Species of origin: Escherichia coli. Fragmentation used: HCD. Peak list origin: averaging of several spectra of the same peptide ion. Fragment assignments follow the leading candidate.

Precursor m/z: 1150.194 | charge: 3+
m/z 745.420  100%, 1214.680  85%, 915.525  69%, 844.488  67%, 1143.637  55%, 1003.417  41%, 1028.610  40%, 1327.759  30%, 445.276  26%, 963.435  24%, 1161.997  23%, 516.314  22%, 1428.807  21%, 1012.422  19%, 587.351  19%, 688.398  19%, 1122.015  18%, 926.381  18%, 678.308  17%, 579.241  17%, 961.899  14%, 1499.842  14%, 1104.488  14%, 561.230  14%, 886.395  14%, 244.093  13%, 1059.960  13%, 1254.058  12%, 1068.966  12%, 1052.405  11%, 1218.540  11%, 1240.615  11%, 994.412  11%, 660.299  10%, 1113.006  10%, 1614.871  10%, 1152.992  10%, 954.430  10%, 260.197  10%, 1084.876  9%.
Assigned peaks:
* 260.197 = y2 +IK
* 445.276 = y4 +GQ
* 516.314 = y5 +A
* 587.351 = y6 +A
* 688.398 = y7 +T
* 745.420 = y8 +G
* 844.488 = y9 +V
* 915.525 = y10 +A
* 1028.610 = y11 +L
* 1143.637 = y12 +D
* 1214.680 = y13 +A
* 1327.759 = y14 +I
* 1428.807 = y15 +T
* 1499.842 = y16 +A
* 1614.871 = y17 +D
* 244.093 = b3 +DAG
* 579.241 = b6 +YTA
* 678.308 = b7 +V
* 561.230 = b6-H2O
* 660.299 = b7-H2O
* 926.381 = b17-H3PO4²⁺
* 961.899 = b18-H3PO4²⁺
* 1012.422 = b19-H3PO4²⁺
* 1052.405 = b19-H2O²⁺
* 1068.966 = b20-H3PO4²⁺
* 1104.488 = b21-H3PO4²⁺
* 1161.997 = b22-H3PO4²⁺
* 1218.540 = b23-H3PO4²⁺
* 1254.058 = b24-H3PO4²⁺
Peptide matches:
  DAGYTAVIS(+79.97)HRS(+79.97)GETEDATIADLAVGTAAGQIK | uncertain, 40%
  DAGYTAVISHRS(+79.97)GET(+79.97)EDATIADLAVGTAAGQIK | outside chance, 30%
  DAGYTAVIS(+79.97)HRSGET(+79.97)EDATIADLAVGTAAGQIK | outside chance, 30%
The doubt is over which residue is modified.
Protein's organism: Escherichia coli